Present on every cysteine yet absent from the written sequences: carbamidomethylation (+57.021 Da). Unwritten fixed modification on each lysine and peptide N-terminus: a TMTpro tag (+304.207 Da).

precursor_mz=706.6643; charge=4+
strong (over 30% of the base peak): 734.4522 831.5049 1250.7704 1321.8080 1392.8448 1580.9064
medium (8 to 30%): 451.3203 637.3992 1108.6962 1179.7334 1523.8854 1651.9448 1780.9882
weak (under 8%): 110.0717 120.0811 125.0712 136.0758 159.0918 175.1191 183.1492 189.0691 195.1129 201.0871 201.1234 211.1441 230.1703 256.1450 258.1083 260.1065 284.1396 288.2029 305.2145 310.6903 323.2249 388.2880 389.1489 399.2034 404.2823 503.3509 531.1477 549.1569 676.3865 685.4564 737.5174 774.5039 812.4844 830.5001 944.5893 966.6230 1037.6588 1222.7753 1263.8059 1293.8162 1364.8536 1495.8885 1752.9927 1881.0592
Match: KTQAAAAAAMGAEVLPPWK (high, 99%)
Calculated monoisotopic mass: 2822.6298 Da
Precursor error: -0.6 ppm
Bonds covered: 17 of 18
Taxon: Python bivittatus
Neutral mass: 2822.628 Da
What each peak is:
imm(W)	159.0918
internal-LP-CO	183.1492
internal-MG	189.0691
internal-PP	195.1129
internal-AE	201.0871
internal-LP	211.1441
internal-PW-CO	256.1450
internal-GAE	258.1083
internal-AMG	260.1065
internal-PW	284.1396
whole tag	305.2145
y(2)-NH3^2	310.6903
internal-MGAE	389.1489
y(1)	451.3203
y(2)	637.3992
y(3)	734.4522
b(1)	737.5174
y(4)	831.5049
y(5)	944.5893
b(3)	966.6230
b(4)	1037.6588
b(5)	1108.6962
b(6)	1179.7334
a(7)	1222.7753
b(7)	1250.7704
a(8)	1293.8162
b(8)	1321.8080
a(9)	1364.8536
b(9)	1392.8448
a(10)	1495.8885
b(10)	1523.8854
b(11)	1580.9064
b(12)	1651.9448
a(13)	1752.9927
b(13)	1780.9882

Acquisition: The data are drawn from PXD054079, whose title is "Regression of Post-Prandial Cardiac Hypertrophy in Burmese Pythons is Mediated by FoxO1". The sample comes from Python bivittatus. Recorded for this sample: material: heart ventricle tissue; mixed: pooled feeding timepoints (TMT multiplex). Proteins were digested with trypsin. Instrument = Q Exactive HF-X. Processing: isotope clusters collapsed and converted to charge 1; other peaks left as measured.